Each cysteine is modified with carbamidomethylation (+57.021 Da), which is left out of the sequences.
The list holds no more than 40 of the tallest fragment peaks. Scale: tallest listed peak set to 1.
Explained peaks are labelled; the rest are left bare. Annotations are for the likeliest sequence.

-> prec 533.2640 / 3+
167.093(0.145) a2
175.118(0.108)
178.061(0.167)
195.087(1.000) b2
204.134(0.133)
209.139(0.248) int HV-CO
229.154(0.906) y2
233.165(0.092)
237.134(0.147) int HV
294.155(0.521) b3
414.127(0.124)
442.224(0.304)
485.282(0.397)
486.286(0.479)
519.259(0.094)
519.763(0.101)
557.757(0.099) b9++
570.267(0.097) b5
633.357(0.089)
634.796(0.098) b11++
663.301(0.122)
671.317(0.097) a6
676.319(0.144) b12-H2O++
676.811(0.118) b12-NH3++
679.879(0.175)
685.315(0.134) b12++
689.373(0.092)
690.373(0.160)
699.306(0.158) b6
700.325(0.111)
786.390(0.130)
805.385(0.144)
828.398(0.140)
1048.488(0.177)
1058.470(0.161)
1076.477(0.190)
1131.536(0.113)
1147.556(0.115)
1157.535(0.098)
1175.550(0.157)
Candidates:
1. GHVFEEMQRPGTPL | 99%
Chemical formula: C70H108N20O21S
Calculated monoisotopic mass: 1596.7719 Da
Matched intensity: 48%
Bond coverage: 7 of 13
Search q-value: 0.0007
Observed mass: 1596.770 Da
Residues the ladder does not order: G1-H2, F4-E5, M7-R9, P10-G11, P13-L14

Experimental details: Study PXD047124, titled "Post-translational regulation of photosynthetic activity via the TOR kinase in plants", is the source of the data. The biological material was derived from Nicotiana benthamiana. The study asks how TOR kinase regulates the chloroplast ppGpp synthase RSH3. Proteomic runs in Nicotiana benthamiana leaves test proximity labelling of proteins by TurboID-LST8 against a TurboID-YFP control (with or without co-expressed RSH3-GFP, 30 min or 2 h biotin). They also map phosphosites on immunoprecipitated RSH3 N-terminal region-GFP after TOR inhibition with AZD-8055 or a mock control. Agroinfiltrated leaves; biotin-labelled proteins enriched on streptavidin beads, or GFP-fusions immunoprecipitated with anti-GFP nanobody beads; on-bead or S-trap trypsin digestion; C18 nanoLC, Q Exactive Plus positive mode, top-10 DDA. Conditions of this sample: material: leaf; treatment: AZD-8055 (TOR inhibitor); dose: 10 µM. Enzymatic digestion was performed using trypsin. Precursors were fragmented using HCD.